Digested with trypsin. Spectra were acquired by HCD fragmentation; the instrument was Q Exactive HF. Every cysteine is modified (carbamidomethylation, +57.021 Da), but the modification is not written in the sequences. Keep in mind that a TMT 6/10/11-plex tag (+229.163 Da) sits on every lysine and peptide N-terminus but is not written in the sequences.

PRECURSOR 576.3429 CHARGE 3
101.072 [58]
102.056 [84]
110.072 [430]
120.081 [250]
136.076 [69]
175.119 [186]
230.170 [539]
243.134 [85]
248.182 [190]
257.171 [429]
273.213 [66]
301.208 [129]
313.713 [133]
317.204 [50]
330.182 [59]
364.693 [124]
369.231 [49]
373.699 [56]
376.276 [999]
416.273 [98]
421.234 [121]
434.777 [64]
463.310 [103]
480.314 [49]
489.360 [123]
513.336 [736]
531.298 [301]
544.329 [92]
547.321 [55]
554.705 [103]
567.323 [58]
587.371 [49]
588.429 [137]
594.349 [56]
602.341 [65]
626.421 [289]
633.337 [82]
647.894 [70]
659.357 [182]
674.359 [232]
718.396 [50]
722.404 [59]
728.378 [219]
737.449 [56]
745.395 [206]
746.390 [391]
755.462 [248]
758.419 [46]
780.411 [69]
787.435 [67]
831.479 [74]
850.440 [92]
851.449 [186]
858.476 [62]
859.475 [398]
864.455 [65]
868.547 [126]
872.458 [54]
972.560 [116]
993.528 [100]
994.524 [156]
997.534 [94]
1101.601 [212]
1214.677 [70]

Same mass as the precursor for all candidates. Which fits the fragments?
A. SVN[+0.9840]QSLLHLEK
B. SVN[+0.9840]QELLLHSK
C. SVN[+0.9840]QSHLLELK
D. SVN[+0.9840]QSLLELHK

D; SVN[+0.9840]QSLLELHK. b and y ions with a match: 11 for A, 6 for B, 7 for C and 17 for D.

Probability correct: 99%
Fragment ions: y1 = 376.276; y2 = 513.336; y2++ = 257.171; y3 = 626.421; y3++ = 313.713; y4 = 755.462; y5 = 868.547; y5++ = 434.777; b1 = 317.204; b2 = 416.273; b3 = 531.298; b4 = 659.357; b5 = 746.390; b6 = 859.475; b7 = 972.560; b8 = 1101.601; b9 = 1214.677; y4-H2O = 737.449; y4-H2O++ = 369.231; b5-H2O = 728.378; a5 = 718.396; a6 = 831.479; internal LE = 243.134; immonium Q = 101.072; immonium E = 102.056; immonium H = 110.072; cleaved tag = 230.170